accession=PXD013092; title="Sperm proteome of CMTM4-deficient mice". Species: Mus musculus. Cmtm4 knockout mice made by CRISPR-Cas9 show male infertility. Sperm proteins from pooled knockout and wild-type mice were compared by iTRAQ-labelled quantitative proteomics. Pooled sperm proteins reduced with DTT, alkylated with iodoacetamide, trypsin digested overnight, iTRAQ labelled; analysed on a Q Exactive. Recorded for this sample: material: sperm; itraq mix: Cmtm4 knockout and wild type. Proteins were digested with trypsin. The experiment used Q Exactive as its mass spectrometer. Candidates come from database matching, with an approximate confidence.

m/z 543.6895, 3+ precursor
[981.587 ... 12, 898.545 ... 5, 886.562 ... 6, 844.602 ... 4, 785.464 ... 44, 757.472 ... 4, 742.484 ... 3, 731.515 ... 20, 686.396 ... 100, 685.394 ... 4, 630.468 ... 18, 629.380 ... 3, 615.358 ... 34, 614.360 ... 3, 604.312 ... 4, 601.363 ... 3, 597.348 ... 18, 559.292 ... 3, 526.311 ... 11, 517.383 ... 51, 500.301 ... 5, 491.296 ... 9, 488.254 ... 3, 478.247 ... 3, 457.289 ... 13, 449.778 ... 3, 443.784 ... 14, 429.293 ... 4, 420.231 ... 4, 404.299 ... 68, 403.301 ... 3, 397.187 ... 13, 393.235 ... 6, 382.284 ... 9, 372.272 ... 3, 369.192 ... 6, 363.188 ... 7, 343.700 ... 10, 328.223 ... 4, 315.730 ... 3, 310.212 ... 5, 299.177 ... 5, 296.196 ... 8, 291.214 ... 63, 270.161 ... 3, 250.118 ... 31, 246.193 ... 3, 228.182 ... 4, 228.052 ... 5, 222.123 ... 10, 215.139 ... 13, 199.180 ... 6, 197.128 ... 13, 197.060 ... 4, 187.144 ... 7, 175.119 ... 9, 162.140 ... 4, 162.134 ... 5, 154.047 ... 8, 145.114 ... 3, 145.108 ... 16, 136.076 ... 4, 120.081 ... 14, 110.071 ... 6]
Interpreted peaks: 145.11 is whole tag | 187.14 is int. LT-CO | 197.13 is int. LT-H2O | 215.14 is int. LT | 291.21 is y1 | 310.21 is int. LTL-H2O | 328.22 is int. LTL | 404.30 is y2 | 429.29 is a3 | 457.29 is b3 | 517.38 is y3 | 526.31 is b4-H2O | 597.35 is b5-H2O | 615.36 is b5 | 630.47 is y4 | 686.40 is b6 | 731.52 is y5 | 757.47 is a7 | 785.46 is b7 | 844.60 is y6 | 898.55 is b8 | 981.59 is b9-H2O
Likeliest peptide: [iTRAQ4plex]-AQLSAAVLTLLIK[iTRAQ4plex] (confidence 99%)
Formula: C70[13C]6H137N17[15N]2O19 | Precursor mass error: -0.8 ppm | Backbone bonds with an ion: 9 of 12 | Protein: Lon protease homolog, mitochondrial (Lonp1, Q8CGK3) | Protein positions: 678-690 | Observed mass: 1628.047 Da | Stretches of unproven order: A1-L3, S4-A5